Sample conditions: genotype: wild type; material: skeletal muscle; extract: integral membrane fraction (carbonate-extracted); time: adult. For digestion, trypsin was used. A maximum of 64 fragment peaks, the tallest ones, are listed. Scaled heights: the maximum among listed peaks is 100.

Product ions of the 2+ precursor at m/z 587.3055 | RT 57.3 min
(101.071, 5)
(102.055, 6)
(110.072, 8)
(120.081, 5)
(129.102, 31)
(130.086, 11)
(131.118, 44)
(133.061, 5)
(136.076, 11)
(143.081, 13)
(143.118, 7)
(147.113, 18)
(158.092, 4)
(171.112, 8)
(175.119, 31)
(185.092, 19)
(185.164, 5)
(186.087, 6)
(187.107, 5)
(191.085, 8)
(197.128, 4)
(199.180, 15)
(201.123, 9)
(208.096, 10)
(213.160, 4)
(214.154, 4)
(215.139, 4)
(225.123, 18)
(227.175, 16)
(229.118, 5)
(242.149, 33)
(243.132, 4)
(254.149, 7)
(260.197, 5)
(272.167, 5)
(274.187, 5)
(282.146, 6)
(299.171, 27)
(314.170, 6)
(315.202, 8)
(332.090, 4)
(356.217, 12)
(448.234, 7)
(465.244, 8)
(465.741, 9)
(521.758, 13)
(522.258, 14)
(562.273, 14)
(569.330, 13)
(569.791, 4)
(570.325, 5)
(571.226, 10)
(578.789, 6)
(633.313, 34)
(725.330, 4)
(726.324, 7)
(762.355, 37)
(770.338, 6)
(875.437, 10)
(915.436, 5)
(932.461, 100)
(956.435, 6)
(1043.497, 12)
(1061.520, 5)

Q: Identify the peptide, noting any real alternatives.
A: LQGLEANC[Propionamide]VR
P(correct): 90%

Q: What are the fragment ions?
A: y1 (175.119), y2 (274.187), y3 (448.234), y4 (562.273), y5 (633.313), y6 (762.355), y7 (875.437), y8 (932.461), b2 (242.149), b3 (299.171), y1-NH3 (158.092), y8-NH3 (915.436), y9-NH3 (1043.497), y9-H2O++ (521.758), b2-NH3 (225.123), b3-NH3 (282.146), a2 (214.154), precursor-NH3++ (578.789), internal GL-CO (143.118), internal GL (171.112), internal QG (186.087), internal LE-CO (215.139), internal LE (243.132), internal LEA (314.170), immonium Q (101.071), immonium E (102.055), y9-H2O++ isotope (522.258)

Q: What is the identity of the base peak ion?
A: The peak at m/z 932.461 belongs to y8, i.e. the last 8 residues (GLEANCVR), charge 1+.

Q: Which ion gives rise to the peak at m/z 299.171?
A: The peak at m/z 299.171 is assigned to b3, which represents the first 3 residues (LQG), charge 1+.

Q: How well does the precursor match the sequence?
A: Computed m/z 587.3059, giving -0.6 ppm error.